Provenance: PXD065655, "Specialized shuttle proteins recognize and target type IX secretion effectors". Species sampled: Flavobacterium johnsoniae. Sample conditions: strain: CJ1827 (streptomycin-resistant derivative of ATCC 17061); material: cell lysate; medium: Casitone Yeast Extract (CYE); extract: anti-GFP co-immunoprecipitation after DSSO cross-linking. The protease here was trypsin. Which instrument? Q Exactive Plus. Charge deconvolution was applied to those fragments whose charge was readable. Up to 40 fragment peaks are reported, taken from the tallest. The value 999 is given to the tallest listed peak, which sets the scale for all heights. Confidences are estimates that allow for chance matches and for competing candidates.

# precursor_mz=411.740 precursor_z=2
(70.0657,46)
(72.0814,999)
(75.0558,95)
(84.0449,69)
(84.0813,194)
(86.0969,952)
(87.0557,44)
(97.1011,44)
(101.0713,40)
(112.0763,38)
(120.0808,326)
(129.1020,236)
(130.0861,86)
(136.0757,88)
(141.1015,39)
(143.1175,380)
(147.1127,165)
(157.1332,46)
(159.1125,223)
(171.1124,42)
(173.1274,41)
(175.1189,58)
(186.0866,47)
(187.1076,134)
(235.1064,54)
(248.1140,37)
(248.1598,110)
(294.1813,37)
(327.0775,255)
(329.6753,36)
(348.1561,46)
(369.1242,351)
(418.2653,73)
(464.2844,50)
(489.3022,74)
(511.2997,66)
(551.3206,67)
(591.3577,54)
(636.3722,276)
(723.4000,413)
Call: VSFAGLTK (firm, 99%)
PTMs: none
Theoretical neutral mass: 821.4647 Da
Bond coverage: 6 of 7
Protein's organism: Flavobacterium johnsoniae
Order taken from the database: G5-L6
Fragment assignments:
72.0814  imm(V)
84.0813  imm(K-17)
86.0969  imm(L/I)
120.0808  imm(F)
129.1020  y1-18
130.0861  y1-17
143.1175  int(GL-28)
147.1127  y1
159.1125  a2
171.1124  int(GL)
187.1076  b2
235.1064  int(SF)
248.1598  y2
418.2653  y4
489.3022  y5
636.3722  y6
723.4000  y7